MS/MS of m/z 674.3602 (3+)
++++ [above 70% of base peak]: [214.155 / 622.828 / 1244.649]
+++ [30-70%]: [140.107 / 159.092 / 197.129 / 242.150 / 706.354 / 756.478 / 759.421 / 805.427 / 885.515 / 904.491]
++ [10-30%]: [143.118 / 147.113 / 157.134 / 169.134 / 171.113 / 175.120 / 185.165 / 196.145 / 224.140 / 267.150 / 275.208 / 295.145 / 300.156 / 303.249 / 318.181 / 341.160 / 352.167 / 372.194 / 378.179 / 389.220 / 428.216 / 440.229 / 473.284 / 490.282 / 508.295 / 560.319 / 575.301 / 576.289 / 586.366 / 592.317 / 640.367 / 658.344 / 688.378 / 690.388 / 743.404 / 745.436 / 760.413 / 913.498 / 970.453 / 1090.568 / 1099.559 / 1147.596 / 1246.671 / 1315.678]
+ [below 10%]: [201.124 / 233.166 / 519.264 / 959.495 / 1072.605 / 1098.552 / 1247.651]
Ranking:
- QIFFGLAPGWVVNMADKK - firm
Modified residues: none
Calculated monoisotopic mass: 2020.0604 Da
Bond coverage: 13 of 17
Protein: Large ribosomal subunit protein uL15m (MRPL15, Q9P015)
Measured neutral mass: 2020.059 Da
Order taken from the database: Q1-I2, G5-L6, M14-D16
Peak labels: int(GL-CO) at 143.12 | y1 at 147.11 | imm. W at 159.09 | int(GL) at 171.11 | a2 at 214.16 | b2-H2O at 224.14 | b2 at 242.15 | int(FF-CO) at 267.15 | y2 at 275.21 | int(FF) at 295.15 | int(FGL) at 318.18 | int(PGW) at 341.16 | int(FFG) at 352.17 | b3-NH3 at 372.19 | b3 at 389.22 | int(PGWV) at 440.23 | b4-NH3 at 519.26 | b5-H2O at 575.30 | b5-NH3 at 576.29 | y5 at 592.32 | y11²⁺ at 622.83 | y12²⁺ at 658.34 | b6-H2O at 688.38 | y6 at 706.35 | y14²⁺ at 743.40 | b7-H2O at 759.42 | b7-NH3 at 760.41 | y7 at 805.43 | y8 at 904.49 | b9-H2O at 913.50 | y9 at 1090.57 | b10-H2O at 1099.56 | y10 at 1147.60 | y11 at 1244.65 | y12 at 1315.68

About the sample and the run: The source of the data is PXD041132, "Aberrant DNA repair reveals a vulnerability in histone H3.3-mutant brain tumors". Taxonomy: Homo sapiens. Sample conditions: strain: U2OS; material: cells (histone gel bands from total extract). The peptides come from proteins digested with trypsin. Fragmentation was carried out by HCD, with Q Exactive HF as the instrument.